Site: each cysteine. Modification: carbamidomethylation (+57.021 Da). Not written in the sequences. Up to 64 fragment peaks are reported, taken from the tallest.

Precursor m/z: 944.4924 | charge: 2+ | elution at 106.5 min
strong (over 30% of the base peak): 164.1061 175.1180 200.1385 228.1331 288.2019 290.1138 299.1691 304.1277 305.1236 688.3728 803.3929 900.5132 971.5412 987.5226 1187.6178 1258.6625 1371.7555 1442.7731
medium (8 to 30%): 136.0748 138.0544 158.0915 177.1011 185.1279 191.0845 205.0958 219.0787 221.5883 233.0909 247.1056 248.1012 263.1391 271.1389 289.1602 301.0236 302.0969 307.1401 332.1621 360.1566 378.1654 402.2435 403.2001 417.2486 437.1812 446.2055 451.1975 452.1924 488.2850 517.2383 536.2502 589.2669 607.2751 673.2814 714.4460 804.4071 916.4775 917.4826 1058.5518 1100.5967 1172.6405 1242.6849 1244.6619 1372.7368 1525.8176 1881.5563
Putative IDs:
1) NLAM[Oxidation]ALASEAGELLAELR, 99%
Molecular formula: C80H138N22O28S; Calculated mass: 1886.9772 Da; Precursor error: -3.7 ppm; Matched intensity: 53%; Backbone bonds with an ion: 14 of 17; Protein match: MazG nucleotide pyrophosphohydrolase (NITMOv2_3338, A0A0K2GFK4)
Labelled peaks:
- 158.09: y1-NH3+
- 175.12: y1+
- 185.13: int(LA)
- 191.08: int(AM[Oxidation]-CO)
- 200.14: a2+
- 219.08: int(AM[Oxidation])
- 228.13: b2+
- 288.20: y2+
- 290.11: int(AM[Oxidation]A)
- 299.17: b3+
- 332.16: int(LAM[Oxidation])
- 403.20: int(LAM[Oxidation]A)
- 417.25: y3+
- 446.21: b4+
- 488.29: y4+
- 517.24: b5+
- 714.45: y6+
- 900.51: y8+
- 971.54: y9+
- 1100.60: y10+
- 1187.62: y11+
- 1258.66: y12+
- 1371.76: y13+
- 1442.77: y14+
- 1525.82: y15-CH4SO+

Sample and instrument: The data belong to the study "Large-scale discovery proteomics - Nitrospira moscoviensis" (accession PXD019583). Sample from Nitrospira moscoviensis. Sample details: run type: fraction series; strain: M-1; genome: NZ_CP011801.1; material: cells; medium: NOB mineral salts medium with nitrite; setting: membrane bioreactor, steady state; extract: soluble protein fraction, high pH reversed-phase fractionated; fraction: high pH fraction 6. The digest was prepared with trypsin. Instrument of acquisition: Q Exactive.